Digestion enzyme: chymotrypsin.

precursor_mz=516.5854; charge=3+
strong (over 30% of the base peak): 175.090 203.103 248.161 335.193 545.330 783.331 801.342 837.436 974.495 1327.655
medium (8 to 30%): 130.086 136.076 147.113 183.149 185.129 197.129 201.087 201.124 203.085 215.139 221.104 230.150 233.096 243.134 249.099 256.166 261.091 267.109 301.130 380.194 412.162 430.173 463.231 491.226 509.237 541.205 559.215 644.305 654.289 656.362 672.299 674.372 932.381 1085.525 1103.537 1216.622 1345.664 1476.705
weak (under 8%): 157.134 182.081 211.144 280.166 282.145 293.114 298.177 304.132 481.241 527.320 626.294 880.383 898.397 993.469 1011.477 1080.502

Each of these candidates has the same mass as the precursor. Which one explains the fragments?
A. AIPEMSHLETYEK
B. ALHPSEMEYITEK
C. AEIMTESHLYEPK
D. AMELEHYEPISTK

D, AMELEHYEPISTK.

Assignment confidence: 99%
Ion assignments:
| m/z | ion |
|---|---|
| 147.113 | y1 |
| 248.161 | y2 |
| 335.193 | y3 |
| 545.330 | y5 |
| 674.372 | y6 |
| 837.436 | y7 |
| 974.495 | y8 |
| 1103.537 | y9 |
| 1216.622 | y10 |
| 1345.664 | y11 |
| 1476.705 | y12 |
| 203.085 | b2 |
| 130.086 | y1-NH3 |
| 230.150 | y2-H2O |
| 527.320 | y5-H2O |
| 656.362 | y6-H2O |
| 1085.525 | y9-H2O |
| 1327.655 | y11-H2O |
| 175.090 | a2 |
| 304.132 | a3 |
| 183.149 | internal PI-CO |
| 201.124 | internal IS |
| 211.144 | internal PI |
| 215.139 | internal EL-CO |
| 233.096 | internal ME-CO |
| 243.134 | internal EL |
| 249.099 | internal EH-H2O |
| 261.091 | internal ME |
| 267.109 | internal EH |
| 280.166 | internal PIS-H2O |
| 293.114 | internal YE |
| 298.177 | internal PIS |
| 301.130 | internal HY |
| 380.194 | internal LEH |
| 412.162 | internal EHY-H2O |
| 430.173 | internal EHY |
| 509.237 | internal ELEH |
| 559.215 | internal EHYE |
| 136.076 | immonium Y |